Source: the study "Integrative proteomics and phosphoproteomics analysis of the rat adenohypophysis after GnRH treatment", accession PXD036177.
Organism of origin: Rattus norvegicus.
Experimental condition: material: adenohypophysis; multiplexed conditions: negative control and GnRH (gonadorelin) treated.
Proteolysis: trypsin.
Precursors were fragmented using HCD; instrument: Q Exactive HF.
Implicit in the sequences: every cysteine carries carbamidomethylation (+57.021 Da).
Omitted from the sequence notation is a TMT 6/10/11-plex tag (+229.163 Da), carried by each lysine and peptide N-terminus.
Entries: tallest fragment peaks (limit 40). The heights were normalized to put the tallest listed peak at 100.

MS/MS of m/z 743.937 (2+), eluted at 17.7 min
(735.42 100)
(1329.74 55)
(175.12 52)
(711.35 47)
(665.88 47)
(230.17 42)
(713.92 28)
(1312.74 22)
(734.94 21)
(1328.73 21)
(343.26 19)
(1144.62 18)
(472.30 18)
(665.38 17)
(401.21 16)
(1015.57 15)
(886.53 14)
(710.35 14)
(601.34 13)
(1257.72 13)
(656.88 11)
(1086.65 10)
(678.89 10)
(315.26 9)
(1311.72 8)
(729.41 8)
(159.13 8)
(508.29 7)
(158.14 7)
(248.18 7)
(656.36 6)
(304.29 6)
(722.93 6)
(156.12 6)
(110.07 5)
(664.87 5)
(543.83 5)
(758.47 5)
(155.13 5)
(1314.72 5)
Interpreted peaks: y1 +R (175.12); y3 +PE (401.21); y4 +K (758.47); y5 +Q (886.53); y6 +E (1015.57); y6++ (508.29); y7 +E (1144.62); b1 +L (343.26); b2 +E (472.30); b3 +E (601.34); b4 +Q (729.41); b5 +K (1086.65); b5++ (543.83); b7 +PE (1312.74); b7++ (656.88); a1 (315.26); p-H2O++ (734.94); p-NH3++ (735.42); intact tag (230.17)
Peptide call: LEEQKPER (very high, 99%)
Mods: only the fixed ones
Matched intensity: 56%
Observed mass: 1485.859 Da